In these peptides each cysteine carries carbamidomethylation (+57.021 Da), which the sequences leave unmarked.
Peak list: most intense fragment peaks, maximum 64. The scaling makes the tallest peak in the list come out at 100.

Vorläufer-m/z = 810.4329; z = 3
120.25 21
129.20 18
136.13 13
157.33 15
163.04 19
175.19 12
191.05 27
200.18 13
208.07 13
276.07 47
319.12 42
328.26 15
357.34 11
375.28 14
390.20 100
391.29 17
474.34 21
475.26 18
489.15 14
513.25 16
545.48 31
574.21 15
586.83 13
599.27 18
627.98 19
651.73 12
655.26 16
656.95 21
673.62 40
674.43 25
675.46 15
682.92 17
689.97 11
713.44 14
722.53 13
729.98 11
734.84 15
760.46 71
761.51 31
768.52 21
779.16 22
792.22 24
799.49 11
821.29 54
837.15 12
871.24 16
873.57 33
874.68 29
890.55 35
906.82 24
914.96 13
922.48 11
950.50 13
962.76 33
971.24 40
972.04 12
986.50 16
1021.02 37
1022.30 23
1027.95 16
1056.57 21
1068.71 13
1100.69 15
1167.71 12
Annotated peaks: 175.19 y(1), 276.07 y(2), 375.28 y(3), 474.34 y(4), 545.48 y(5), 673.62 y(6), 760.46 y(7), 873.57 y(8), 1100.69 y(10), 821.29 y(15)^2+, 971.24 y(18)^2+, 1021.02 y(19)^2+, 1056.57 y(20)^2+, 191.05 b(1), 319.12 b(2), 390.20 b(3), 489.15 b(4), 722.53 b(13)^2+, 779.16 b(14)^2+, 1027.95 b(19)^2+, 357.34 y(3)-H2O, 713.44 b(13)-H2O^2+, 1068.71 b(20)-H2O^2+, 163.04 a(1), 986.50 y(9) or a(9), 120.25 imm(F), 391.29 b(3) M+1, 761.51 y(7) M+1
Call: [+43.0058]-FQAVNADPKSEVNLLSQAVVTR
P(correct): 90%
Competing matches: none close
Mods: carbamylation on the N-terminus
Elemental formula: C105H173N31O35
Matched intensity: 57%
Bond coverage: 15 of 21
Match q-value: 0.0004

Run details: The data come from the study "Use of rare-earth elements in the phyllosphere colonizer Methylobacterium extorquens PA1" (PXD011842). Source organism: Methylorubrum extorquens PA1. The sample: strain: PA1; material: bacterial cells. Protein digestion was performed with trypsin. Note that the data were acquired on Orbitrap Fusion with HCD fragmentation. Fragment masses are of low resolution, good to about 0.5 m/z.